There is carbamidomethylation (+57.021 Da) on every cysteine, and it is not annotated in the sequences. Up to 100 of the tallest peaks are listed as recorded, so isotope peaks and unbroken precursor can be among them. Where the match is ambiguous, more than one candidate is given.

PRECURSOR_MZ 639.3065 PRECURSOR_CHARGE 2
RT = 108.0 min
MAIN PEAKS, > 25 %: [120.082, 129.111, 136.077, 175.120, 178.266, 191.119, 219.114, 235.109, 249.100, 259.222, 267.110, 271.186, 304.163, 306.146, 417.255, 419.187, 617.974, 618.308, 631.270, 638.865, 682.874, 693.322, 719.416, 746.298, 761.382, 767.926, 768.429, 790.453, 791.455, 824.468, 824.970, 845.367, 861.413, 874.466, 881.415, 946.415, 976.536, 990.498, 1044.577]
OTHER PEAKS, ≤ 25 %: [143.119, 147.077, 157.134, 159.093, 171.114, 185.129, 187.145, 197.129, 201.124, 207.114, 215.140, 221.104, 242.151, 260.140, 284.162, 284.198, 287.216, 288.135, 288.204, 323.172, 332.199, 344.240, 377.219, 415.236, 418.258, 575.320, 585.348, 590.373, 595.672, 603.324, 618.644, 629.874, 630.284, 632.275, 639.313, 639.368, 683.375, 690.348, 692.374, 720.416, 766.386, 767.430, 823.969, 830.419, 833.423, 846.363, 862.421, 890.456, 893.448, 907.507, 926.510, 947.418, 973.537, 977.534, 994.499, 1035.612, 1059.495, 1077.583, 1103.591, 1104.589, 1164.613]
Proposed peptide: FALTVDPDN(+0.98)ER (99%)
Chemical formula: C55H84N14O21; Calculated mass: 1276.5935 Da; Share of listed intensity explained: 22%; Cleavages seen: 8 of 10; From protein: Hydroxyacylglutathione hydrolase (gloB, Q2K3M6); Position in protein: 181-191; Protein's organism: Rhizobium etli; Residues whose order the peaks leave open: F1-A2, P7-D8
Fragment annotation:
120.082	imm(F)
175.120	y1+
191.119	a2+
219.114	b2+
304.163	y2+
332.199	b3+
415.236	b4-H2O+
419.187	y3+
631.270	y5+
632.275	y5+ isotope
746.298	y6+
845.367	y7+
846.363	y7+ isotope
946.415	y8+
947.418	y8+ isotope
1059.495	y9+

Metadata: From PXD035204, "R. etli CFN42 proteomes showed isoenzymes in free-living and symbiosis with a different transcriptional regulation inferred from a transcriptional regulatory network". Biological source: Rhizobium etli CFN 42. The protease here was trypsin. For these measurements the instrument was LTQ and fragmentation was done by HCD.